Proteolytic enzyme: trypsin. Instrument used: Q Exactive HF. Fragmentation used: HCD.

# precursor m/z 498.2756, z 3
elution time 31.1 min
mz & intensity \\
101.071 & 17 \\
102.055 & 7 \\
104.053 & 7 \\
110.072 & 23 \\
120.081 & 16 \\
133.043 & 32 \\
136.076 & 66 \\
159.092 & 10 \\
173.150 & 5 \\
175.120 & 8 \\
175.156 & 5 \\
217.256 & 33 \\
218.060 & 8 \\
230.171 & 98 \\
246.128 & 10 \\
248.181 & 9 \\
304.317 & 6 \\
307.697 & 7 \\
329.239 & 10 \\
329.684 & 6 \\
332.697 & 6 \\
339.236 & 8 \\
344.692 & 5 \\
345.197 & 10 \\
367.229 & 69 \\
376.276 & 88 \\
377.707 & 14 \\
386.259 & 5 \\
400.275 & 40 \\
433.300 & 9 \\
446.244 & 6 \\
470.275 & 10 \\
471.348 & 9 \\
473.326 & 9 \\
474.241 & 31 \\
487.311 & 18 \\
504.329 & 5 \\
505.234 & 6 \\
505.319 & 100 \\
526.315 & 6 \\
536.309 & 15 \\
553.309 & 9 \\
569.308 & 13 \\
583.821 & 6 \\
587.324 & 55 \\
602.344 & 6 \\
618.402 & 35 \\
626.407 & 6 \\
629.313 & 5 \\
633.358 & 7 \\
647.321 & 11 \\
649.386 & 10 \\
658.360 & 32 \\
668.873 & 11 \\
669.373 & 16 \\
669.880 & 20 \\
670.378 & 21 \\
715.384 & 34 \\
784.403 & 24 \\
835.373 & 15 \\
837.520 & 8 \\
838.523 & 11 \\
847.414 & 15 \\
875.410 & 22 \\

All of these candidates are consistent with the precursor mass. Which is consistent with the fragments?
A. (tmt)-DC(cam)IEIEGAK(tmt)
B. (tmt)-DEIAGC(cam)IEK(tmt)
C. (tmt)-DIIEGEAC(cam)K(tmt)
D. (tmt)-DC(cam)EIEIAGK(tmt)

B

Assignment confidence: 99%
Fragment annotation:
| m/z | ion |
|---|---|
| 376.28 | y1 |
| 505.32 | y2 |
| 618.40 | y3 |
| 345.20 | b1 |
| 474.24 | b2 |
| 587.32 | b3 |
| 658.36 | b4 |
| 715.38 | b5 |
| 875.41 | b6 |
| 487.31 | y2-H2O |
| 569.31 | b3-H2O |
| 446.24 | a2 |
| 847.41 | a6 |
| 102.06 | immonium E |
| 133.04 | immonium C(cam) |
| 230.17 | cleaved tag |